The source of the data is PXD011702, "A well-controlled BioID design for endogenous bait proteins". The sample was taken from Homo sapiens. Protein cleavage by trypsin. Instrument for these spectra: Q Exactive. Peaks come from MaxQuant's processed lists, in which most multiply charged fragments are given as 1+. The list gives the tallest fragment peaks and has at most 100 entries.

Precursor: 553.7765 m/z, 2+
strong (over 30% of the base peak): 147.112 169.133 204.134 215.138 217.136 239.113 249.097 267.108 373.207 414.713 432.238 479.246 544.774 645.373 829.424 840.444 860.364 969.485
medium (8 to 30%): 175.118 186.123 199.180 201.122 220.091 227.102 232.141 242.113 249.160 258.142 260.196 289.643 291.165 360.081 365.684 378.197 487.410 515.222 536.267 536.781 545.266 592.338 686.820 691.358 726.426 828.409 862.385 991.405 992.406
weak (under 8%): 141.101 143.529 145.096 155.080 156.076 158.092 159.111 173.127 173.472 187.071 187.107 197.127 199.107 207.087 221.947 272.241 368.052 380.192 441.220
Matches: {"HETFITSSGK": 0.99}
PTMs: none
Calculated monoisotopic mass: 1105.5404 Da
Intensity explained: 43%
Bonds covered: 8 of 9
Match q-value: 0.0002
Measured neutral mass: 1105.538 Da
Order not fixed by the main ion series: T3-F4
Peak labels: 147.11 [y_1+] | 186.12 [y_2-H2O+] | 187.11 [y_2-NH3+] | 197.13 [internal-IT-H2O] | 204.13 [y_2+] | 215.14 [internal-IT] | 239.11 [a_2+] | 249.10 [b_2-H2O+] | 267.11 [b_2+] | 291.17 [y_3+] | 378.20 [y_4+] | 479.25 [y_5+] | 515.22 [b_4+] | 544.77 [prec-H2O++] | 545.27 [prec-NH3++] | 840.44 [y_8+] | 969.49 [y_9+]